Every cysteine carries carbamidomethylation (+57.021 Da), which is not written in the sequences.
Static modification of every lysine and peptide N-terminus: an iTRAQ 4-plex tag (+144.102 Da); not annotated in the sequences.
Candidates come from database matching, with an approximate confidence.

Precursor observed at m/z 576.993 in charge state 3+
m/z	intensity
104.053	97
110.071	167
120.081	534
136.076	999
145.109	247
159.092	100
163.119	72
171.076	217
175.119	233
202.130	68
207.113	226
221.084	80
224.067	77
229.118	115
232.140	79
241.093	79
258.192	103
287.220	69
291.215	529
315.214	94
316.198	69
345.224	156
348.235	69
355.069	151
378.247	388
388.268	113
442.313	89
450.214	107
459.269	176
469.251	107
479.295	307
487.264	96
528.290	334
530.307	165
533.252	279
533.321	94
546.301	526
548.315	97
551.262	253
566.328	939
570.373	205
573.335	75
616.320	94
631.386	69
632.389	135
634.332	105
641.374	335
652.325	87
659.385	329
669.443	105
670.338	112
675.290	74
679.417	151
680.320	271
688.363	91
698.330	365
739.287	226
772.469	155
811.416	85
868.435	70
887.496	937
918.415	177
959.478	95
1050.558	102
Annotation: 291.22 (y1+ +K), 378.25 (y2+ +S), 479.30 (y3+ +T), 566.33 (y4+ +S), 679.42 (y5+ +I), 232.14 (b1+ +S), 345.22 (b2+ +I), 459.27 (b3+ +N), 546.30 (b4+ +S), 659.39 (b5+ +I), 772.47 (b6+ +L), 887.50 (b7+ +D), 1050.56 (b8+ +Y), 548.32 (y4-H2O+), 528.29 (b4-H2O+), 641.37 (b5-H2O+), 631.39 (a5+), 229.12 (int(LD)), 136.08 (immonium Y), 145.11 (tag ion)
Interpretation: SINSILDYISTSK, very strong
PTMs: only the fixed ones
Bond coverage: 12 of 12
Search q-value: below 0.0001
From protein: COP9 signalosome complex subunit 2 (Cops2, P61202)
Taxon: Mus musculus
Stretches of unproven order: none

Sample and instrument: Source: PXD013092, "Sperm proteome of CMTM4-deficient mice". The sample originates from Mus musculus. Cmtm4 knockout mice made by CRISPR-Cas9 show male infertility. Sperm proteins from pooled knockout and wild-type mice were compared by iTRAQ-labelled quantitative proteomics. The sample: material: sperm; itraq mix: Cmtm4 knockout and wild type. Digestion enzyme: trypsin. Mass spectrometer: Q Exactive.